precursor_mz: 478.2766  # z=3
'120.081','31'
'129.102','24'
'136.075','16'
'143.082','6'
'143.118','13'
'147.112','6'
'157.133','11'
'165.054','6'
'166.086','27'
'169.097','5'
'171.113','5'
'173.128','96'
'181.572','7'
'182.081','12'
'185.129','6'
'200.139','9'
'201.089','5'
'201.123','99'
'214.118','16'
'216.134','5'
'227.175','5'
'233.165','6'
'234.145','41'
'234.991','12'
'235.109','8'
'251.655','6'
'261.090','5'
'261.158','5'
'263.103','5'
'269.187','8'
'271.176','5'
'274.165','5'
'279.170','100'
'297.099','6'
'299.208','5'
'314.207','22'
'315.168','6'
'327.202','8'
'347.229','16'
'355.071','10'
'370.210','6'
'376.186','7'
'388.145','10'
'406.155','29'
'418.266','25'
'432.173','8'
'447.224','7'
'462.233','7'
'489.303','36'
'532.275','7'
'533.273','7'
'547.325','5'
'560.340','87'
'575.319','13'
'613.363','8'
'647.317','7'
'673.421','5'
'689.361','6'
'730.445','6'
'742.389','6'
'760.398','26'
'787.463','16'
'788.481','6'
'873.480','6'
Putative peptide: AKDFLAGGIAAAISK (99%)
PTMs: none
Calculated monoisotopic mass: 1431.8086 Da
Mass error: -0.4 ppm
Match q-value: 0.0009
Precursor neutral mass: 1431.808 Da
Peptide ends: one end was not made by the enzyme
Order not fixed by the main ion series: A1-K2
Peaks accounted for:
* 147.112 = y1 +K
* 234.145 = y2 +S
* 347.229 = y3 +I
* 418.266 = y4 +A
* 489.303 = y5 +A
* 560.340 = y6 +A
* 673.421 = y7 +I
* 730.445 = y8 +G
* 787.463 = y9 +G
* 200.139 = b2 +AK
* 315.168 = b3 +D
* 462.233 = b4 +F
* 575.319 = b5 +L
* 760.398 = b8 +AGG
* 873.480 = b9 +I
* 129.102 = y1-H2O
* 216.134 = y2-H2O
* 201.123 = y4-NH3++
* 742.389 = b8-H2O
* 547.325 = a5
* 143.082 = AA internal
* 143.118 = GI-CO internal
* 157.133 = LA-CO internal
* 171.113 = GI internal
* 185.129 = LA internal
* 214.118 = AAA internal
* 233.165 = FL-CO internal
* 235.109 = DF-CO internal
* 261.158 = FL internal
* 263.103 = DF internal
* 327.202 = IAAA internal
* 376.186 = DFL internal
* 447.224 = DFLA internal
* 120.081 = immonium F

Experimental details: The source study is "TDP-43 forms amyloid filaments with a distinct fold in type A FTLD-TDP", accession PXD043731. The material is from Homo sapiens. Protein cleavage by chymotrypsin. Spectra were recorded on Orbitrap Eclipse using HCD fragmentation.